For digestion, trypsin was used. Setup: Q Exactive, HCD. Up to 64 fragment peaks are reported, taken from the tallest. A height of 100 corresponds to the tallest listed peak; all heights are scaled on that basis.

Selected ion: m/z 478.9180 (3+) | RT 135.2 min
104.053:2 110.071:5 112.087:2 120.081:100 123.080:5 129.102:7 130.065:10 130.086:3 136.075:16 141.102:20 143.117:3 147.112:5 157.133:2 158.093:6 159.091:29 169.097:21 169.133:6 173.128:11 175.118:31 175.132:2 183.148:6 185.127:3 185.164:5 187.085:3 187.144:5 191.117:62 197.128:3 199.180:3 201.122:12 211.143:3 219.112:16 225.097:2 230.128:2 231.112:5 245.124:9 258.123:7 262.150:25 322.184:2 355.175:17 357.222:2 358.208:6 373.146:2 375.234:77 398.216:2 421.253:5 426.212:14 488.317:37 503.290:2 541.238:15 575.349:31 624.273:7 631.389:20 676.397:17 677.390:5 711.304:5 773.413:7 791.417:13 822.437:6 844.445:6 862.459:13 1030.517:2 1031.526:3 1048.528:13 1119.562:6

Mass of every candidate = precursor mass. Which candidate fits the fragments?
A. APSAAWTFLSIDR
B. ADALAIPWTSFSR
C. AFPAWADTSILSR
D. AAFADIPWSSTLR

C: AFPAWADTSILSR. A count of matched b and y ions gives 2 for A, 2 for B, 9 for C and 1 for D.

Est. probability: 99%
Matched peaks: imm. R-NH3 at 112.087, imm. F at 120.081, PA-CO internal at 141.102, y1-NH3 at 158.093, imm. W at 159.091, PA internal at 169.097, SI-CO internal at 173.128, y1 at 175.118, a2 at 191.117, SI internal at 201.122, b2 at 219.112, AW-CO internal at 230.128, y2-NH3 at 245.124, AW internal at 258.123, y2 at 262.150, PAW internal at 355.175, y3-H2O at 357.222, y3-NH3 at 358.208, y3 at 375.234, PAWA internal at 426.212, y4 at 488.317, PAWAD internal at 541.238, y5 at 575.349, y6 at 676.397, y7-H2O at 773.413, y7 at 791.417, y8-H2O at 844.445, y8 at 862.459